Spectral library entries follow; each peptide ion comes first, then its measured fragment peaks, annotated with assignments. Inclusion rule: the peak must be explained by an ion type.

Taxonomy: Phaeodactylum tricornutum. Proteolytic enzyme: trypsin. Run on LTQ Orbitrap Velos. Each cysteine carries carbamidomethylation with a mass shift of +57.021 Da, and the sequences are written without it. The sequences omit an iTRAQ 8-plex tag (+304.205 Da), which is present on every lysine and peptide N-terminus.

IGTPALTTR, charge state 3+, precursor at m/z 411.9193
112.087(20) imm(R-NH3)
141.101(36) int. PA-CO
158.091(27) y1-NH3
169.096(25) int. PA
175.118(85) y1
329.696(22) y6^2
377.212(36) y3
390.296(26) a1
418.292(89) b1
475.311(66) b2
490.298(62) y4
558.351(21) b3-H2O
561.334(100) y5
658.384(86) y6
ID confidence: confident, 99%

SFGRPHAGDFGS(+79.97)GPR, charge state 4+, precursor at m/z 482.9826
110.071(9) imm(H)
175.119(11) y1
228.121(19) y5-H3PO4^2
244.092(8) int. AGD
301.655(13) y6-H3PO4^2
329.192(17) y3
329.518(35) b6^3
353.200(13) b7^3
372.205(17) b8^3
376.719(12) b4^2
392.240(17) b1
398.214(15) y4-H3PO4
410.547(99) b9^3
425.247(10) b5^2
455.235(94) y5-H3PO4
458.486(56) precursor-H3PO4^4
458.737(47) precursor-H3PO4^4+i
478.577(7) b11^3
493.775(100) b6^2
529.292(8) b7^2
557.803(9) b8^2
602.302(43) y6-H3PO4
615.317(77) b9^2
646.815(13) y13-H3PO4^2
717.327(21) y7-H3PO4
720.346(13) y14-H3PO4^2
774.350(31) y8-H3PO4
845.389(7) y9-H3PO4
ID confidence: confident, 99%

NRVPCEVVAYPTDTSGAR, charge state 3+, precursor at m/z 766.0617
136.075(30) imm(Y)
175.118(19) y1
288.178(8) b2^2
402.694(21) y8^2
466.249(10) b5^2
491.255(29) y5
530.776(80) b6^2
580.309(80) b7^2
606.281(11) y6
629.843(69) b8^2
657.391(9) b3-NH3
665.363(47) b9^2
707.331(15) y7
746.886(8) b10^2
787.359(8) y8-NH3
804.381(100) y8
967.446(29) y9
1038.483(43) y10
1060.539(18) b6
1137.556(21) y11
1159.618(14) b7
1329.725(12) b9
ID confidence: confident, 99%

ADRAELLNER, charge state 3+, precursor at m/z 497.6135
102.055(14) imm(E)
112.086(21) imm(R-NH3)
175.118(100) y1
376.245(20) b1
418.204(13) y3
424.230(15) b5^2
480.771(14) b6^2
491.271(11) b2
500.780(33) y8^2
594.339(21) b8^2
644.371(19) y5
844.448(12) y7
ID confidence: confident, 99%

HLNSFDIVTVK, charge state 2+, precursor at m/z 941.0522
110.071(45) imm(H)
414.271(64) a1
442.266(100) b1
451.313(40) y1
464.176(21) int. NSFD
509.763(36) b6^2
550.381(17) y2
555.352(25) b2
651.430(16) y3
669.396(20) b3
1018.517(66) b6
1114.595(9) b7-NH3
1131.610(13) b7
ID confidence: confident, 99%

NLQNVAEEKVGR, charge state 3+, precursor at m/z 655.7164
175.118(86) y1
232.139(31) y2
305.208(49) cleaved tag
419.248(100) b1
532.336(47) b2
650.038(71) precursor-NH3^3
660.385(33) b3
774.432(66) b4
1092.631(78) y7
ID confidence: confident, 99%